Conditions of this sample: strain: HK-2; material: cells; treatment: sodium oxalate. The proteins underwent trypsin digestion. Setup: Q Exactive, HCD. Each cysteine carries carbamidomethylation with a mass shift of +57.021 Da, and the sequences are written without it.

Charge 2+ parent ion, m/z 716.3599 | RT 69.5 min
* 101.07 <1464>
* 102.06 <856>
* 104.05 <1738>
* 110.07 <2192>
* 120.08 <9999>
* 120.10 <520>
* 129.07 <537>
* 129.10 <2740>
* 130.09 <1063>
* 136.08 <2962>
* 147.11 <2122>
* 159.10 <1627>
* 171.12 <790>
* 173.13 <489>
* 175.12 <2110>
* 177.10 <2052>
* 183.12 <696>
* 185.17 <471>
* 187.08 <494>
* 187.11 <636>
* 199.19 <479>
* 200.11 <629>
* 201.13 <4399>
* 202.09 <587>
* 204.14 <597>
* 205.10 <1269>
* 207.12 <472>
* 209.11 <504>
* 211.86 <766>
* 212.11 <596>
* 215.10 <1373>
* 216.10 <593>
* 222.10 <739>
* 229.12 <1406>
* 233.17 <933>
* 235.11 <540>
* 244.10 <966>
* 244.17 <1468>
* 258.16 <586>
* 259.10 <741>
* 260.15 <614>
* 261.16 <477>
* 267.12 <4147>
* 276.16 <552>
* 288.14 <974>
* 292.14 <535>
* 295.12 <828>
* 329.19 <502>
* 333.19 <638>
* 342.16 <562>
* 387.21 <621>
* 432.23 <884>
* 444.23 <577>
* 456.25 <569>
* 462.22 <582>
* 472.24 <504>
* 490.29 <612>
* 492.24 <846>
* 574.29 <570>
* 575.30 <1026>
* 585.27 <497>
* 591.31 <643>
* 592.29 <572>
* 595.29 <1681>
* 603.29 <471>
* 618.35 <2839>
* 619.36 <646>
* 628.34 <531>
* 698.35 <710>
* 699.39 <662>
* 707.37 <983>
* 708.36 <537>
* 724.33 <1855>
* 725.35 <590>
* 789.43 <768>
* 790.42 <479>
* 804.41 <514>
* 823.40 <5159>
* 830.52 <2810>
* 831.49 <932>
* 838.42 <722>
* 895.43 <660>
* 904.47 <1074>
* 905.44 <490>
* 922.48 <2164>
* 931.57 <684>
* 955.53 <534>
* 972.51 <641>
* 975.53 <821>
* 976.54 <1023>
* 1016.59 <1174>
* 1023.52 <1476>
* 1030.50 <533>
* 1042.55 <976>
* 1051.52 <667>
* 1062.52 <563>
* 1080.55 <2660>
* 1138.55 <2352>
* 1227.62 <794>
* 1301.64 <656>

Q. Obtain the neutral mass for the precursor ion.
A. 1430.705 Da, obtained as 2 × (m/z − 1.00728).

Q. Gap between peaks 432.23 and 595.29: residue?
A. The difference is 163.06, which corresponds to tyrosine (Y), residue mass 163.06.

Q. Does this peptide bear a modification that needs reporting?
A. No.

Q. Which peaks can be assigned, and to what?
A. 102.06 (Imm-E) | 120.08 (Imm-F) | 136.08 (Imm-Y) | 175.12 (y1) | 177.10 (a2) | 205.10 (b2) | 432.23 (y4) | 591.31 (b6-H2O) | 595.29 (y5) | 724.33 (y6) | 823.40 (y7) | 904.47 (y8-H2O) | 905.44 (y8-NH3) | 922.48 (y8) | 1023.52 (y9) | 1062.52 (y10-H2O) | 1080.55 (y10) | 1227.62 (y11)

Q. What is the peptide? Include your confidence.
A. GFFGTVVEYGAER
Match confidence: 0.99

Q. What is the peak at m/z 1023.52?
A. m/z 1023.52 is labelled y9, which refers to the last 9 residues (TVVEYGAER), charge 1+.

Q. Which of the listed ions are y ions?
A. y1, y4, y5, y6, y7, y8, y9, y10 and y11.

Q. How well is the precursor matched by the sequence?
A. From the calculated m/z, 716.3488, an error of +15.5 ppm follows.

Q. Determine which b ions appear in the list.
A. b2.